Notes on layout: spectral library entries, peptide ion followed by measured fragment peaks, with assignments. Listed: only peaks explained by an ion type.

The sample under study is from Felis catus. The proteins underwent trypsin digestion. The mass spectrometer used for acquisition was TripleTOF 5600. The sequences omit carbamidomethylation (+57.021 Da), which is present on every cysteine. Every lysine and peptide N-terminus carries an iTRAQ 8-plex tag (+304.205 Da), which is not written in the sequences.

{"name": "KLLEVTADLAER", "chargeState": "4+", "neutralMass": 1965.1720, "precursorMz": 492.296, "data": [[158.093, 227, "y1-NH3"], [175.120, 587, "y1"], [305.211, 541, "whole tag"], [375.191, 250, "y3"], [488.288, 634, "y4"], [603.303, 137, "y5"], [674.343, 147, "y6"], [737.510, 1000, "b1"], [775.383, 295, "y7"], [822.595, 228, "a2"], [850.590, 632, "b2"], [874.454, 191, "y8"], [935.687, 132, "a3"], [963.669, 569, "b3"], [1092.733, 641, "b4"], [1274.830, 157, "b6-H2O"]]}
Est. probability: 0.99

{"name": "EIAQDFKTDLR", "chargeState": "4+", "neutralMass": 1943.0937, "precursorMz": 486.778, "data": [[175.121, 195, "y1"], [244.092, 36, "int QD"], [271.178, 82, "y2-NH3"], [288.205, 807, "y2"], [305.211, 107, "whole tag"], [406.259, 90, "a1"], [434.252, 1000, "b1"], [504.270, 51, "y4"], [504.291, 59, "y10+++"], [519.339, 69, "a2"], [547.336, 381, "b2"], [599.837, 66, "y7++"], [618.374, 102, "b3"], [861.478, 33, "b5"], [936.584, 28, "y5"], [1083.632, 59, "y6"], [1309.708, 54, "y8-NH3"], [1326.714, 34, "y8"], [1397.767, 56, "y9"]]}
Est. probability: 0.99

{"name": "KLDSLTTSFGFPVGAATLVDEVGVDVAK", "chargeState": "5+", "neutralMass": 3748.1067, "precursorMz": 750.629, "data": [[169.134, 272, "int PV-CO"], [187.109, 85, "int VD-CO"], [197.128, 116, "int PV"], [215.103, 116, "int VD"], [254.152, 333, "int PVG"], [305.212, 144, "whole tag"], [396.225, 171, "int PVGAA"], [451.318, 577, "y1"], [522.355, 978, "y2"], [621.423, 199, "y3"], [633.908, 97, "b6++"], [718.935, 339, "b8-H2O++"], [727.945, 102, "b8++"], [736.455, 479, "y4"], [737.511, 111, "b1"], [835.523, 120, "y5"], [892.544, 237, "y6"], [965.622, 469, "b3"], [1052.653, 140, "b4"], [1137.740, 97, "a5"], [1165.737, 195, "b5"], [1248.769, 184, "b6-H2O"], [1266.771, 137, "b6"], [1349.823, 167, "b7-H2O"], [1367.825, 133, "b7"], [1454.842, 122, "b8"], [1601.938, 132, "b9"], [1640.943, 112, "b10-H2O"], [1658.968, 1000, "b10"], [1806.014, 323, "b11"]]}
Est. probability: 0.99

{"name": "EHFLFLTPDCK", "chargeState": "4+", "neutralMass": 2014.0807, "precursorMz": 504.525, "data": [[110.073, 225, "imm(H)"], [133.044, 71, "imm(C(cam))"], [185.093, 86, "int PD-CO"], [213.087, 127, "int PD"], [215.138, 27, "int LT"], [305.212, 69, "whole tag"], [406.254, 45, "a1"], [434.257, 515, "b1"], [451.313, 221, "y1"], [489.772, 79, "b5++"], [543.312, 80, "a2"], [571.311, 1000, "b2"], [611.344, 109, "y2"], [690.386, 59, "a3"], [718.381, 532, "b3"], [726.369, 62, "y3"], [823.431, 34, "y4"], [831.466, 201, "b4"], [950.539, 51, "a5"], [978.530, 40, "b5"]]}
Est. probability: 0.99

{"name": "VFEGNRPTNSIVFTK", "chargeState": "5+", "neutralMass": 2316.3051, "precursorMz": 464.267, "data": [[305.211, 748, "whole tag"], [328.171, 78, "int GNR"], [376.285, 145, "a1"], [404.279, 1000, "b1"], [451.312, 983, "y1"], [551.351, 124, "b2"], [552.362, 698, "y2"], [699.427, 170, "y3"], [1319.689, 205, "b9"], [1378.732, 182, "a10"], [1406.725, 201, "b10"]]}
Est. probability: 0.99

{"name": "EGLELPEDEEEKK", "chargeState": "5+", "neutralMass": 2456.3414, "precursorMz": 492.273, "data": [[305.211, 434, "whole tag"], [324.120, 83, "int PED-H2O"], [342.130, 575, "int PED"], [434.256, 486, "b1"], [451.315, 710, "y1"], [471.169, 159, "int PEDE"], [562.345, 74, "y4-H2O++"], [576.368, 191, "a3"], [600.217, 91, "int PEDEE"], [604.359, 468, "b3"], [733.398, 1000, "b4"], [846.490, 157, "b5"], [883.613, 181, "y2"], [1012.657, 103, "y3"], [1141.705, 74, "y4"]]}
Est. probability: 0.99